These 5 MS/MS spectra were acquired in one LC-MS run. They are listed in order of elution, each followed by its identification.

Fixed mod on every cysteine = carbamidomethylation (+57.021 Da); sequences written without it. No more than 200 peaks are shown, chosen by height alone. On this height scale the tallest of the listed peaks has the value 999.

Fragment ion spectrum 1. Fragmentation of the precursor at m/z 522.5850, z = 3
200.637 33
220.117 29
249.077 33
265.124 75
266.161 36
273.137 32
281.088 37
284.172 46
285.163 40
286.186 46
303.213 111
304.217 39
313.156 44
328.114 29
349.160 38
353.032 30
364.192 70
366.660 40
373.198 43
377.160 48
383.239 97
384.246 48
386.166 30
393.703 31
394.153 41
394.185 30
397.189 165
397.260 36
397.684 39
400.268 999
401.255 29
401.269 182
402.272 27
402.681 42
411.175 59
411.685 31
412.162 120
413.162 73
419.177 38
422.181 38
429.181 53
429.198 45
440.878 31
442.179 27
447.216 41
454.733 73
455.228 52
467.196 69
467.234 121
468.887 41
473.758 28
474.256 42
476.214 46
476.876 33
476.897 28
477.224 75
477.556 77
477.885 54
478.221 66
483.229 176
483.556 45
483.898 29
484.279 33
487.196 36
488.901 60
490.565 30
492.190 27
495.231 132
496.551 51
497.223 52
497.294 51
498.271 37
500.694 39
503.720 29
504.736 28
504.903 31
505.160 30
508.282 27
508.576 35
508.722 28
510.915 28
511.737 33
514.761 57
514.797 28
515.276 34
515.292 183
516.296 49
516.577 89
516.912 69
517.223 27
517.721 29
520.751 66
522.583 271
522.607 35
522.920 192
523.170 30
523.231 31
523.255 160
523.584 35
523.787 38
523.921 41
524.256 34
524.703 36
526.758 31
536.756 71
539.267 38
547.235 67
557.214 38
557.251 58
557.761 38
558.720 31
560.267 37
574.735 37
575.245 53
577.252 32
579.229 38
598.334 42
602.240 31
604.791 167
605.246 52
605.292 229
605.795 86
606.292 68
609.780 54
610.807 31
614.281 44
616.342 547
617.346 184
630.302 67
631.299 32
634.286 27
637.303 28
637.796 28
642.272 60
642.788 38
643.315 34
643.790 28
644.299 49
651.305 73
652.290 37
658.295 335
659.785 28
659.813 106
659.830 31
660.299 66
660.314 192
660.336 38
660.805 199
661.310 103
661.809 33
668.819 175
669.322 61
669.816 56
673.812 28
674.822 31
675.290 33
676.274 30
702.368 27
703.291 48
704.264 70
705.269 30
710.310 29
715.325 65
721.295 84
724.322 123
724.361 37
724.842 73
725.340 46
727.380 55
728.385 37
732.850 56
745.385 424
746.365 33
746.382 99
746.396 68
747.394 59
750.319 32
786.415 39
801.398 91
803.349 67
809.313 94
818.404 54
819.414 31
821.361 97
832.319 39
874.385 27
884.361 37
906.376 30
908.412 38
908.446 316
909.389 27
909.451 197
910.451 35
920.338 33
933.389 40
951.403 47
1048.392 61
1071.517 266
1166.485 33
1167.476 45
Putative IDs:
* TQQHYYETDPKR [high]
Explained peaks:
y3(2+) 200.637
y2-NH3 286.186
y2 303.213
y2 isotope 304.217
y6-H2O(2+) 364.192
y6(2+) 373.198
y3-NH3 383.239
internal-QQH 394.185
y3 400.268
y3 isotope 401.269
y3 2nd isotope 402.272
y7(2+) 454.733
b7-NH3(2+) 467.196
a4 467.234
b4-H2O 477.224
y11(3+) 488.901
b4 495.231
y4-NH3 498.271
y4 515.292
y4 isotope 516.296
parent-H2O(3+) 516.577
parent-H2O(3+) isotope 516.912
b8-H2O(2+) 517.223
b8-NH3(2+) 517.721
parent(3+) 522.583
parent(3+) isotope 522.920
parent(3+) 2nd isotope 523.255
internal-QQHY 557.251
b9-H2O(2+) 574.735
y5-H2O 598.334
y9(2+) 604.791
y9(2+) isotope 605.292
y9(2+) 2nd isotope 605.795
y9(2+) 3rd isotope 606.292
y5 616.342
y5 isotope 617.346
a5 630.302
b5 658.295
y10-H2O(2+) 659.813
y10-NH3(2+) 660.299
y10(2+) 668.819
y10(2+) isotope 669.322
y6-H2O 727.380
y6-H2O isotope 728.385
y11(2+) 732.850
y6 745.385
y6 isotope 746.382
b6-H2O 803.349
b6 821.361
y7 908.446
y7 isotope 909.451
y7 2nd isotope 910.451
b7-NH3 933.389
y8 1071.517
b9 1166.485

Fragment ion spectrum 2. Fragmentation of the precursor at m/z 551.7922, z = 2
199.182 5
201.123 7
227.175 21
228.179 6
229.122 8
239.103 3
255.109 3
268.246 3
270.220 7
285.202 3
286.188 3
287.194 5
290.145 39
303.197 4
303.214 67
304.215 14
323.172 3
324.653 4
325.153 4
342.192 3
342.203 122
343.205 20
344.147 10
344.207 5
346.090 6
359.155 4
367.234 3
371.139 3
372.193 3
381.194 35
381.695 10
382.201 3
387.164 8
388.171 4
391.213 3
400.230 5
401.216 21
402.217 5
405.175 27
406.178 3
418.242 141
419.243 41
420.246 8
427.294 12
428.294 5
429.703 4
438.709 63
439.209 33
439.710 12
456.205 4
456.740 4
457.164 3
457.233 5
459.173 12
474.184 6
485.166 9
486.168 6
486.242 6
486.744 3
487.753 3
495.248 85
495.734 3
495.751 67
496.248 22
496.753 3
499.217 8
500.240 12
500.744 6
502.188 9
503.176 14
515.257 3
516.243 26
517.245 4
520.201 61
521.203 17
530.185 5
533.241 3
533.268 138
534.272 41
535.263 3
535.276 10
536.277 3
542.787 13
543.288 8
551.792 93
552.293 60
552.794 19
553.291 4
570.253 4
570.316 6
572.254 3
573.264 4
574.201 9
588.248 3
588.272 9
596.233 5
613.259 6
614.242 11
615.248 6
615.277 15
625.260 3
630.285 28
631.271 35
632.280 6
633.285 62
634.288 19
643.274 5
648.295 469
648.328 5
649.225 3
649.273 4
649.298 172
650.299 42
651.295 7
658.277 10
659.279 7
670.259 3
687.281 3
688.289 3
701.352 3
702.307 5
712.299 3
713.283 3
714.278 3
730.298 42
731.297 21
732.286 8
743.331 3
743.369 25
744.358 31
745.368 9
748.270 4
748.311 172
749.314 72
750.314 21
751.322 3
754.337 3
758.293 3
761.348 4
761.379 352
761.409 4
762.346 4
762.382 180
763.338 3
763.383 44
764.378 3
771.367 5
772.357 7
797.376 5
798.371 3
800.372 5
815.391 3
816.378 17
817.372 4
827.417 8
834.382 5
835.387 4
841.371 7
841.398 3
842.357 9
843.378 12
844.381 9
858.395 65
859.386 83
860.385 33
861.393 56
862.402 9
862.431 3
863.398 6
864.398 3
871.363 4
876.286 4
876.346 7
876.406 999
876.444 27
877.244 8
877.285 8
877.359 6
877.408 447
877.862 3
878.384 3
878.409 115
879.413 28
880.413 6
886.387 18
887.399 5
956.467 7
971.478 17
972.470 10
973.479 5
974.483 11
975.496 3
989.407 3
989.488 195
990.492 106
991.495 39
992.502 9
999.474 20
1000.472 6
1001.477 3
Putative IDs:
* LLDIDDDRK [high]
Explained peaks:
a2 199.182
b2 227.175
b2 isotope 228.179
y2-H2O 285.202
y2-NH3 286.188
y2 303.214
y2 isotope 304.215
y5(2+) 324.653
b3 342.203
b3 isotope 343.205
internal-DID 344.147
b3 2nd isotope 344.207
internal-DDD 346.090
y6(2+) 381.194
y6(2+) isotope 381.695
internal-DDR 387.164
internal-DDR isotope 388.171
y3-H2O 400.230
y3-NH3 401.216
y3-NH3 isotope 402.217
y3 418.242
y3 isotope 419.243
y3 2nd isotope 420.246
y7-H2O(2+) 429.703
y7(2+) 438.709
y7(2+) isotope 439.209
y7(2+) 2nd isotope 439.710
internal-LDID 457.233
internal-DIDD 459.173
y8-H2O(2+) 486.242
y8-H2O(2+) isotope 486.744
y8(2+) 495.248
y8(2+) isotope 495.751
y8(2+) 2nd isotope 496.248
y8(2+) 3rd isotope 496.753
internal-DDDR 502.188
y4-H2O 515.257
y4-NH3 516.243
y4-NH3 isotope 517.245
y4 533.268
y4 isotope 534.272
y4 2nd isotope 535.276
y4 3rd isotope 536.277
parent-H2O(2+) 542.787
parent-H2O(2+) isotope 543.288
parent(2+) 551.792
parent(2+) isotope 552.293
parent(2+) 2nd isotope 552.794
parent(2+) 3rd isotope 553.291
b5 570.316
y5-H2O 630.285
y5-NH3 631.271
y5-NH3 isotope 632.280
y5 648.295
y6-H2O 743.369
y6-NH3 744.358
y6 761.379
y6 isotope 762.382
y6 2nd isotope 763.383
b7 800.372
y7-H2O 858.395
y7-NH3 859.386
y7-NH3 isotope 860.385
y7 876.406
b8 956.467
y8-H2O 971.478
y8 989.488
y8 isotope 990.492
y8 2nd isotope 991.495
y8 3rd isotope 992.502

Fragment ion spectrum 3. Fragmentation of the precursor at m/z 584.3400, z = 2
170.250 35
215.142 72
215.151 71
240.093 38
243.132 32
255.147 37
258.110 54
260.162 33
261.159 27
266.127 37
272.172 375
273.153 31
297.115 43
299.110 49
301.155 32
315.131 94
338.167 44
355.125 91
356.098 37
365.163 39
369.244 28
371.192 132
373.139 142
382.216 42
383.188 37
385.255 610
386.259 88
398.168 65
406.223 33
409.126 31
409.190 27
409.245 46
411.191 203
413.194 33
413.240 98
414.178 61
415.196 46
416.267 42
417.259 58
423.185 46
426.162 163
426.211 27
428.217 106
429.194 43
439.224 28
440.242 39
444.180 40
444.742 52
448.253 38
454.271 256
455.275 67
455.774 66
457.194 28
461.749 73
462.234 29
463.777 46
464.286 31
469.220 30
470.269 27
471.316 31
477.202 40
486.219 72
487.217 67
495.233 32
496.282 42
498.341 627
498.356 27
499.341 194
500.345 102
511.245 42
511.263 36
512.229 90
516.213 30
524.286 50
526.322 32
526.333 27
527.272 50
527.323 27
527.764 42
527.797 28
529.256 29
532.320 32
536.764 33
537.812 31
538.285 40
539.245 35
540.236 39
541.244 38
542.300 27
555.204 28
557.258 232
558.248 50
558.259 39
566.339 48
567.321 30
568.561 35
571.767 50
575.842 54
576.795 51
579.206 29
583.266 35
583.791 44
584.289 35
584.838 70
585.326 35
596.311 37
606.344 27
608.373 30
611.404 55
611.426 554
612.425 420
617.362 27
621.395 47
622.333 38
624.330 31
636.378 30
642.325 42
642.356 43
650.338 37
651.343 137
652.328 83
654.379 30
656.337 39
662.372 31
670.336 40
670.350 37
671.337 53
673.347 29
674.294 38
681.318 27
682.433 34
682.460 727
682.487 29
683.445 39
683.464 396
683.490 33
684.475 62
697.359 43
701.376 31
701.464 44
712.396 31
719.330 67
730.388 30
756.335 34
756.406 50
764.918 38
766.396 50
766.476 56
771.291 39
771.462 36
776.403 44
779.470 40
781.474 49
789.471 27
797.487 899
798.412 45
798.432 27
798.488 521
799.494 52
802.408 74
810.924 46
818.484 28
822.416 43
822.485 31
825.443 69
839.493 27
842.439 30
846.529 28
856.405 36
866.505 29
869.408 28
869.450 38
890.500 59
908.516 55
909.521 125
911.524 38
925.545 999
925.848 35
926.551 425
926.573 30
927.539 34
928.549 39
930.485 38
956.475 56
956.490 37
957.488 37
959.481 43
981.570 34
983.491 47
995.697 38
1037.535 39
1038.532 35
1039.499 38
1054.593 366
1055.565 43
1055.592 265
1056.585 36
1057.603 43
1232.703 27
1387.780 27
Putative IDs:
* IEQDALIIPR [high]
Explained peaks:
a2 215.142
b2 243.132
y2-NH3 255.147
internal-EQ 258.110
y2 272.172
internal-QDA 315.131
b3 371.192
y3 385.255
y3 isotope 386.259
internal-DALI 413.240
y8-H2O(2+) 454.271
b4 486.219
y4 498.341
y4 isotope 499.341
y4 2nd isotope 500.345
y9(2+) 527.797
b5-H2O 539.245
b5-NH3 540.236
b5 557.258
b5 isotope 558.259
y5 611.426
y5 isotope 612.425
b6-H2O 652.328
b6 670.336
y6 682.460
y6 isotope 683.464
b7-NH3 766.396
y7-H2O 779.470
y7 797.487
y7 isotope 798.488
y7 2nd isotope 799.494
y8-NH3 908.516
y8 925.545
y8 isotope 926.551
y9 1054.593
y9 isotope 1055.592

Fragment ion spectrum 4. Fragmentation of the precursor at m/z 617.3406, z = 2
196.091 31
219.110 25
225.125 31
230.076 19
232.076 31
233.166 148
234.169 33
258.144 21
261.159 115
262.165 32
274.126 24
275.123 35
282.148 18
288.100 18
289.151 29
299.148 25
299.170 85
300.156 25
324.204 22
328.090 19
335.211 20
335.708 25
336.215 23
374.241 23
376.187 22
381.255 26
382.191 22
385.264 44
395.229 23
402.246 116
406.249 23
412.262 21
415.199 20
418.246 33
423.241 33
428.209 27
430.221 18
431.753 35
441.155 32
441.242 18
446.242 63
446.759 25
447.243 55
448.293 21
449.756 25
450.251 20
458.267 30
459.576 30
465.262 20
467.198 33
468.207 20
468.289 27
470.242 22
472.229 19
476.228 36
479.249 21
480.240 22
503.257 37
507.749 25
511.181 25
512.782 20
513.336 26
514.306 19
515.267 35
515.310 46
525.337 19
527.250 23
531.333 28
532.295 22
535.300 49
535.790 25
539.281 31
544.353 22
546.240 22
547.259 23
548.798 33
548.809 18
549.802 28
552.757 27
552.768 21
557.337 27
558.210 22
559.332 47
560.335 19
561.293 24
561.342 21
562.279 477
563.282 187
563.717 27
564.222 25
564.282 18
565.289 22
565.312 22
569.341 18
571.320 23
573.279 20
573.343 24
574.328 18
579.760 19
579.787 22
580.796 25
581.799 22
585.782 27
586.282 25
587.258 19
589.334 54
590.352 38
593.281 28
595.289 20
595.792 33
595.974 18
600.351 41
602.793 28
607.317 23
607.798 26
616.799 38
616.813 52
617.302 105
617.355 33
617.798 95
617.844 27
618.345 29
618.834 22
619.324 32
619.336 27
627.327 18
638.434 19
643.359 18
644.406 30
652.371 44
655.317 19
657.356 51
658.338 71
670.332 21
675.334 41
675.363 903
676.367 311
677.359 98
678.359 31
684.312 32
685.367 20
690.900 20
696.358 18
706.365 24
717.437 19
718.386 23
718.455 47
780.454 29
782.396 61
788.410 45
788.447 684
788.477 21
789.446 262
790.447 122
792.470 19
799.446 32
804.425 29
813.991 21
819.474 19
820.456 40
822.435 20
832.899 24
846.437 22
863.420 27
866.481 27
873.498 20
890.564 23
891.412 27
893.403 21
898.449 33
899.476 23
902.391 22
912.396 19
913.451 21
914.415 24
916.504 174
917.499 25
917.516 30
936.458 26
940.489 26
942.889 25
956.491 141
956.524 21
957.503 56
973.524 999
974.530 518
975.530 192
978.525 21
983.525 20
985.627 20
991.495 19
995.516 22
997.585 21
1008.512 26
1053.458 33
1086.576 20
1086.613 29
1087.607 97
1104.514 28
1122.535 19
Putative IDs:
* FLGQILCLNR [high]
Explained peaks:
a2 233.166
a2 isotope 234.169
b2 261.159
b2 isotope 262.165
internal-LGQ 299.170
y3 402.246
a4 418.246
b4 446.242
internal-QILC 515.267
y9-NH3(2+) 535.300
y4 562.279
y4 isotope 563.282
y4 2nd isotope 564.282
y5-NH3 658.338
y5 675.363
y5 isotope 676.367
y6 788.447
y6 isotope 789.446
y6 2nd isotope 790.447
y7-NH3 899.476
y7 916.504
y8-NH3 956.491
y8 973.524
y8 isotope 974.530
y8 2nd isotope 975.530
y9 1086.613

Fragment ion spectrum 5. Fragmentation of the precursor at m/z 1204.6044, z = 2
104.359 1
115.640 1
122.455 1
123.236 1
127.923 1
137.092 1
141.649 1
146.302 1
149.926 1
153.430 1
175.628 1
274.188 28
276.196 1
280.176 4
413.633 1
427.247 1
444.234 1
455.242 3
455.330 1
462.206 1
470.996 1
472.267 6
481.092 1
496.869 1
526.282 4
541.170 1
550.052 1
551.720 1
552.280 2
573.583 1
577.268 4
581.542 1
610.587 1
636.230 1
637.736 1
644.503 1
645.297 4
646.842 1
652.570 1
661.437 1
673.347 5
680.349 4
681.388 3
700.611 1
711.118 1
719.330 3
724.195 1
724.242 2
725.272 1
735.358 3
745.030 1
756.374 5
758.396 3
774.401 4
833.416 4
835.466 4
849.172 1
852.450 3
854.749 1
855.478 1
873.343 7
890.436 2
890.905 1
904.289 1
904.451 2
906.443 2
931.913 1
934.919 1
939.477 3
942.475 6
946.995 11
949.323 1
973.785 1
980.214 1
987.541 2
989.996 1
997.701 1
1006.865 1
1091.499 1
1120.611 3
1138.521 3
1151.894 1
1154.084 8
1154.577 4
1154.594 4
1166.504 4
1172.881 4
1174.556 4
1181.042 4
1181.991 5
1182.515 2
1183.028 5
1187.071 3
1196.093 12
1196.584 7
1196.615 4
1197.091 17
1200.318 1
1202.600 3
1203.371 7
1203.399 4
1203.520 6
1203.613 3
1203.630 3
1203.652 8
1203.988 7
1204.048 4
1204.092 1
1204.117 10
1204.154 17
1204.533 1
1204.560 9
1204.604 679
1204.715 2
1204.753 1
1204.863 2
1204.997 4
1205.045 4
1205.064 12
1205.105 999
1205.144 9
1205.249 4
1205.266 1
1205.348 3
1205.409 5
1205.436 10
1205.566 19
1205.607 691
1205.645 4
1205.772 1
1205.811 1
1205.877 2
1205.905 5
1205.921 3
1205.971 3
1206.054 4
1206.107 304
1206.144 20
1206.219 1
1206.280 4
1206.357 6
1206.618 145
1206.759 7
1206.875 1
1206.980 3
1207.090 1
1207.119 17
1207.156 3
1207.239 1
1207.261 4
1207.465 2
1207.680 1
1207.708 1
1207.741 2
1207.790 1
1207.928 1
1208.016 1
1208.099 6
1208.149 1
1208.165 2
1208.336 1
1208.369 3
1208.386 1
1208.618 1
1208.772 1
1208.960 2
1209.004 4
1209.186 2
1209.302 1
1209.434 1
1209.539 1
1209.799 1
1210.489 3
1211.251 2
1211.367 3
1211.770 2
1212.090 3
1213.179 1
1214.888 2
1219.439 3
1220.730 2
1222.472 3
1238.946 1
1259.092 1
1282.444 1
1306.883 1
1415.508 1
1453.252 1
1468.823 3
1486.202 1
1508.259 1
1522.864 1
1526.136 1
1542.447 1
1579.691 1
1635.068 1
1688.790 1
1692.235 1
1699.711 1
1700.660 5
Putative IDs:
* FAVHAFTEQIREEVAQYDVR [fairly high]
Explained peaks:
y2 274.188
a4 427.247
b4 455.242
b5 526.282
y4 552.280
b6 673.347
y5 680.349
b7-H2O 756.374
b7 774.401
y7-NH3 833.416
y9-NH3 1091.499
parent-NH3(2+) 1196.093
parent-NH3(2+) isotope 1196.584
parent-NH3(2+) 2nd isotope 1197.091
parent(2+) 1204.604

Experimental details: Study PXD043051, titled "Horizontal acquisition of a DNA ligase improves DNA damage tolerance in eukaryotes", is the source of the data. The sample originates from Adineta vaga. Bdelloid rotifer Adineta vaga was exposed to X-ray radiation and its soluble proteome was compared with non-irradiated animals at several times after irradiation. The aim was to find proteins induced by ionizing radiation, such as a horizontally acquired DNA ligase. Recorded for this sample: material: whole animal soluble protein extract. Proteins were digested with trypsin. Run on timsTOF Pro.